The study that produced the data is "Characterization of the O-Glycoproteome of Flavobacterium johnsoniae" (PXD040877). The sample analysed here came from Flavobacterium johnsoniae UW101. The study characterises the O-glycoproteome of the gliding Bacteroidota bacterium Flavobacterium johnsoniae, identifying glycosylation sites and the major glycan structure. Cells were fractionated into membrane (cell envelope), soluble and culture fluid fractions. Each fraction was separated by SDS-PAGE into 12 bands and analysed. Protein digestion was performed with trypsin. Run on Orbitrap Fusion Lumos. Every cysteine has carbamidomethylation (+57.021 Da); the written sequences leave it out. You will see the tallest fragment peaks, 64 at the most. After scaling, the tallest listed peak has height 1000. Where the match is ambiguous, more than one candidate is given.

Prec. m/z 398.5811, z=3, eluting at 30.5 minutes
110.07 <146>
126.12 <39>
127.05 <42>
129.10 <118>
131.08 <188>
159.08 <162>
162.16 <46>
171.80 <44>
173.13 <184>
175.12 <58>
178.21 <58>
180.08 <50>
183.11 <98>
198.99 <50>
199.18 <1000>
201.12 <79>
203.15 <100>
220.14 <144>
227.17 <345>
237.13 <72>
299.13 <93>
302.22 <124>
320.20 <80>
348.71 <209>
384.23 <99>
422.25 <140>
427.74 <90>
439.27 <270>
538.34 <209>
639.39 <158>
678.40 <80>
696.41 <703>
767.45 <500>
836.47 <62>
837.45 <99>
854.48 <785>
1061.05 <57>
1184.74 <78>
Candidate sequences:
- LLISAGTVHVR[+28.0313] (0.90)
Mods: dimethylation on R11
Chemical formula: C54H96N16O14
Calculated monoisotopic mass: 1192.7292 Da
Error: -6.5 ppm
Matched intensity: 89%
Bond coverage: 9 of 10
Source protein: Transcriptional regulator, AsnC family (Fjoh_2805, A5FG46)
Residues: 32-42
Order not shown by the fragments: none
Peak identities:
110.07 <146> [imm(H)]
126.12 <39> [none]
127.05 <42> [none]
129.10 <118> [none]
131.08 <188> [internal SA-CO]
159.08 <162> [internal SA]
162.16 <46> [none]
171.80 <44> [none]
173.13 <184> [internal IS-CO]
175.12 <58> [none]
178.21 <58> [none]
180.08 <50> [none]
183.11 <98> [internal IS-H2O]
198.99 <50> [none]
199.18 <1000> [a2]
201.12 <79> [internal IS]
203.15 <100> [y1]
220.14 <144> [y3++]
227.17 <345> [b2]
237.13 <72> [internal VH]
299.13 <93> [none]
302.22 <124> [y2]
320.20 <80> [y5++]
348.71 <209> [y6++]
384.23 <99> [y7++]
422.25 <140> [y3-NH3]
427.74 <90> [y8++]
439.27 <270> [y3]
538.34 <209> [y4]
639.39 <158> [y5]
678.40 <80> [y6-H2O]
696.41 <703> [y6]
767.45 <500> [y7]
836.47 <62> [y8-H2O]
837.45 <99> [y8-NH3]
854.48 <785> [y8]
1061.05 <57> [none]
1184.74 <78> [none]